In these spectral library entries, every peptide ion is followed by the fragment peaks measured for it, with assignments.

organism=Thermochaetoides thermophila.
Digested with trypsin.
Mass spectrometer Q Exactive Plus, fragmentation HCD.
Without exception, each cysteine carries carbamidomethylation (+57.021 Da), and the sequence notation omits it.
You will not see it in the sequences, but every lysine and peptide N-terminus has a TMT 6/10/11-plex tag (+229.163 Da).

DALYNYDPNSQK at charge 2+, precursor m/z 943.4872
104.831, 23 / 104.887, 22 / 136.075, 36 Y immonium / 149.535, 34 / 149.541, 48 /
149.548, 66 / 149.554, 170 / 149.562, 87 / 149.568, 75 / 149.574, 44 /
149.580, 22 / 173.467, 91 / 176.159, 22 / 229.166, 24 / 230.169, 199 cleaved tag /
248.180, 135 / 273.211, 35 / 345.196, 152 b1 / 376.274, 188 y1 / 388.237, 74 a2 /
416.233, 201 b2 / 501.323, 85 a3 / 504.334, 61 y2 / 529.317, 276 b3 / 583.357, 49 /
591.364, 72 y3 / 603.400, 23 / 645.336, 23 / 664.386, 37 a4 / 688.383, 23 y4-NH3 /
692.380, 180 b4 / 704.092, 21 / 705.406, 26 y4 / 727.434, 27 / 778.430, 33 a5 /
784.447, 28 y5-H2O / 785.435, 45 y5-NH3 / 801.458, 42 / 802.460, 999 y5 / 806.422, 196 b5 /
856.472, 22 / 917.486, 142 y6 / 920.979, 23 / 921.756, 26 / 926.461, 21 /
934.476, 87 precursor-H2O²⁺ / 934.974, 190 precursor-NH3²⁺ / 941.495, 59 a6 / 969.488, 78 b6 / 1066.504, 22 b7-H2O /
1067.482, 51 b7-NH3 / 1080.541, 67 y7 / 1083.510, 22 / 1084.511, 601 b7 / 1194.593, 85 y8 /
1295.607, 30 b9 / 1357.655, 85 y9 / 1470.739, 27 y10 / 1471.736, 31 y10 13C / 1511.704, 22 /
1542.779, 26 / 1656.791, 22 / 1728.834, 41 / 1729.839, 52
Chance of being right: 99%

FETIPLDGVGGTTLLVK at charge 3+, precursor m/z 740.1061
110.071, 109 / 120.080, 366 F immonium / 136.075, 213 / 149.535, 72 / 149.542, 110 /
149.548, 121 / 149.555, 383 / 149.562, 155 / 149.568, 166 / 149.575, 89 /
159.091, 383 / 173.470, 164 / 175.119, 157 / 201.122, 78 / 230.169, 318 cleaved tag /
243.108, 119 / 248.180, 390 / 300.129, 77 / 300.154, 83 / 326.169, 124 int. PLD /
343.253, 71 / 357.151, 119 / 369.223, 83 / 376.274, 999 y1 / 383.190, 135 int. PLDG /
433.296, 207 / 447.311, 453 / 459.238, 112 / 473.327, 109 / 475.343, 522 y2 /
489.359, 93 / 546.380, 355 / 551.802, 81 / 588.427, 516 y3 / 607.326, 200 b3 /
643.388, 87 / 647.428, 78 / 658.370, 96 / 659.466, 101 / 681.339, 71 /
689.918, 67 / 696.439, 579 / 701.510, 177 y4 / 702.403, 70 b4-H2O / 720.412, 898 b4 /
730.502, 91 / 744.076, 96 / 766.750, 140 / 771.420, 84 / 772.425, 87 /
802.556, 133 y5 / 828.403, 137 / 844.459, 74 / 845.529, 101 / 910.493, 96 /
930.547, 78 b6 / 959.507, 82 / 1001.547, 92 / 1017.645, 155 y8 / 1044.510, 194 /
1045.570, 102 b7 / 1056.518, 184 / 1102.596, 324 b8 / 1201.663, 132 b9
Chance of being right: 99%

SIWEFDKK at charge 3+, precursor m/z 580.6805
110.071, 28 / 155.126, 23 / 173.149, 40 / 173.471, 30 / 230.170, 256 cleaved tag /
248.180, 46 / 252.134, 68 / 315.258, 33 / 317.201, 63 b1 / 343.253, 88 /
366.768, 22 / 367.270, 155 y2²⁺ / 376.275, 169 y1 / 377.717, 25 / 430.285, 59 b2 /
454.754, 30 / 456.337, 42 / 473.328, 303 / 477.322, 32 / 498.316, 55 y4²⁺ /
527.838, 40 / 542.349, 29 / 562.838, 30 y5²⁺ / 570.380, 28 / 571.882, 40 /
574.679, 27 precursor-H2O³⁺ / 575.013, 37 precursor-H2O³⁺ 13C / 583.376, 22 / 584.358, 47 / 599.371, 41 /
601.386, 33 / 616.364, 27 b3 / 655.878, 89 y6²⁺ / 657.376, 250 / 683.464, 28 /
691.890, 38 / 704.449, 80 / 712.423, 37 y7²⁺ / 712.458, 22 / 714.473, 37 /
745.408, 49 b4 / 755.936, 109 / 775.449, 25 / 782.396, 21 / 784.448, 84 /
792.458, 58 / 792.959, 441 / 793.459, 999 / 817.533, 85 / 825.465, 30 /
908.503, 92 / 926.516, 25 / 930.619, 34 / 1002.436, 27 / 1002.655, 78 /
1003.438, 30 / 1003.655, 84 / 1004.449, 34 / 1004.664, 132 / 1005.451, 38 /
1007.500, 92 b6 / 1156.631, 27 / 1429.793, 25 / 1431.789, 54
Chance of being right: 99%

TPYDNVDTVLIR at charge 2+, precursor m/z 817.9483
110.071, 129 / 120.080, 84 / 136.075, 82 Y immonium / 159.091, 63 / 173.149, 124 /
173.466, 249 / 175.119, 394 y1 / 176.159, 89 / 211.143, 74 / 226.118, 116 /
230.170, 844 cleaved tag / 233.128, 55 / 248.180, 305 / 287.191, 179 / 301.206, 87 /
303.222, 338 a1 / 311.206, 66 / 331.217, 603 b1 / 339.201, 55 / 376.274, 291 /
489.358, 112 / 529.317, 86 / 530.349, 61 / 591.332, 62 b3 / 601.402, 608 y5 /
620.819, 67 / 660.358, 82 / 673.336, 55 / 704.285, 66 int. PYDNVD / 704.400, 74 /
706.359, 323 b4 / 716.428, 90 y6 / 734.457, 60 / 736.374, 62 / 773.440, 68 /
782.432, 114 / 788.428, 121 / 788.929, 136 / 795.995, 515 / 803.388, 69 /
808.974, 268 / 820.403, 97 b5 / 870.479, 80 / 887.469, 55 / 894.397, 66 /
900.487, 69 / 929.539, 464 y8 / 990.476, 57 / 993.457, 92 / 1034.497, 286 b7 /
1044.565, 139 y9 / 1071.535, 109 / 1135.546, 83 b8 / 1147.105, 62 / 1207.628, 95 y10 /
1240.632, 59 / 1304.682, 999 y11 / 1347.690, 68 b10 / 1405.731, 95 / 1436.837, 56 /
1460.782, 67 b11 / 1476.768, 55 / 1477.767, 220 / 1480.773, 215
Chance of being right: 99%

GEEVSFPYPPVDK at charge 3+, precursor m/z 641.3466
110.071, 22 / 116.070, 22 / 120.080, 301 F immonium / 136.075, 25 Y immonium / 169.133, 69 int. PV-CO /
173.469, 74 / 197.128, 37 int. PV / 230.170, 125 cleaved tag / 233.128, 142 int. PY-CO / 248.180, 49 /
261.122, 54 int. PY / 294.180, 18 int. PPV / 343.253, 20 / 344.214, 300 y4²⁺ / 357.186, 62 /
366.192, 19 / 376.274, 331 y1 / 392.239, 30 / 392.741, 999 y5²⁺ / 409.207, 25 int. PPVD /
416.233, 35 b2 / 416.722, 22 / 427.217, 23 / 430.720, 33 / 473.327, 48 /
489.357, 31 / 491.301, 227 y2 / 517.281, 22 a3 / 545.275, 164 b3 / 590.370, 150 y3 /
603.403, 35 / 616.353, 33 a4 / 627.064, 29 / 627.348, 16 / 644.344, 182 b4 /
686.418, 21 / 687.422, 581 y4 / 703.380, 41 a5 / 713.365, 352 b5-H2O / 725.438, 20 /
730.375, 15 / 731.376, 443 b5 / 733.445, 20 / 750.468, 23 / 766.461, 17 y5-H2O /
779.879, 21 / 783.471, 21 / 784.406, 16 / 784.475, 624 y5 / 792.883, 33 /
801.886, 30 / 832.434, 41 / 850.449, 197 a6 / 860.433, 187 b6-H2O / 877.438, 29 /
878.443, 658 b6 / 892.958, 25 / 906.952, 20 / 947.536, 50 y6 / 975.496, 87 b7 /
1044.594, 34 y7 / 1110.563, 151 a8 / 1138.558, 186 b8 / 1929.943, 17
Chance of being right: 99%

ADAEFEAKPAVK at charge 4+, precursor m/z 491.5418
102.055, 24 E immonium / 110.071, 58 / 120.081, 534 F immonium / 136.075, 26 / 141.102, 59 int. PA-CO /
169.097, 78 int. PA / 173.464, 76 / 173.473, 30 / 230.170, 664 cleaved tag / 248.180, 183 /
249.122, 45 int. EF-CO / 271.139, 38 / 277.118, 103 int. EF / 313.243, 51 / 322.220, 182 y4²⁺ /
330.270, 77 / 338.722, 25 / 352.720, 28 / 376.275, 288 y1 / 386.259, 101 /
416.234, 196 b2 / 429.301, 218 int. AK / 457.296, 33 / 459.276, 31 a3 / 466.285, 39 /
475.343, 262 y2 / 487.270, 303 b3 / 500.849, 123 y5²⁺ / 513.277, 36 / 517.300, 42 /
530.348, 42 / 531.330, 33 / 536.367, 265 y6²⁺ / 540.336, 49 int. EAK-H2O / 546.381, 207 y3 /
558.344, 226 int. EAK / 572.996, 46 / 574.322, 40 / 579.334, 28 / 588.318, 166 a4 /
591.885, 35 y7-H2O²⁺ / 600.889, 178 y7²⁺ / 602.678, 54 / 603.013, 143 / 603.348, 178 /
612.344, 57 / 615.311, 43 / 616.313, 999 b4 / 642.433, 34 / 643.433, 839 y4 /
646.865, 113 / 660.863, 265 b8²⁺ / 674.423, 86 y8²⁺ / 705.414, 56 int. FEAK / 711.413, 25 /
735.383, 46 a5 / 745.366, 38 b5-H2O / 763.382, 299 b5 / 781.434, 24 / 828.458, 25 /
892.423, 103 b6 / 914.598, 25 / 980.483, 35 / 1163.591, 29
Chance of being right: 99%